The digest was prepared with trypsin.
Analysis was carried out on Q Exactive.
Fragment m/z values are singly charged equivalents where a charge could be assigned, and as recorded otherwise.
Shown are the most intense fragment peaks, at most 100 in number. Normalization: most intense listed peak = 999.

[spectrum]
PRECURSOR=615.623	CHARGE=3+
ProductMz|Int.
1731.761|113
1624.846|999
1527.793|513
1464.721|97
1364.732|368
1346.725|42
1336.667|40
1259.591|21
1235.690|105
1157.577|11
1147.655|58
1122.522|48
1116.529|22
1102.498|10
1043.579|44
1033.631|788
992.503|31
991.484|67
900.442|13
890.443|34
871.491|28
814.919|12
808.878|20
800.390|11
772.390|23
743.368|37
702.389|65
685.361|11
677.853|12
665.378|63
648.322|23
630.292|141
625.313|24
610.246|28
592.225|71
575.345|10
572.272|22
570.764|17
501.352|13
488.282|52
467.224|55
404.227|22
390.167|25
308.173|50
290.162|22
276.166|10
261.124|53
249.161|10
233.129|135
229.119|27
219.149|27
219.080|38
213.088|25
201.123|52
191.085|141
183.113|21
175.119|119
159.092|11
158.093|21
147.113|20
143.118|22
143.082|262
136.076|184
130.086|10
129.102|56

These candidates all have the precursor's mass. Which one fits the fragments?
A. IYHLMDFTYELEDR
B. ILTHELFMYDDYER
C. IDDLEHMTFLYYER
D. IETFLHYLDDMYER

Choose C, IDDLEHMTFLYYER. The b and y ions that match come to 2 for A, 3 for B, 12 for C and 3 for D.

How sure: almost certain
Annotated peaks: y1 (175.119), y3 (467.224), y4 (630.292), y5 (743.368), y6 (890.443), y7 (991.484), y8 (1122.522), y9 (1259.591), y12²⁺ (808.878), y13 (1731.761), b2 (229.119), b9 (1102.498), y1-NH3 (158.093), a2 (201.123), Y immonium (136.076)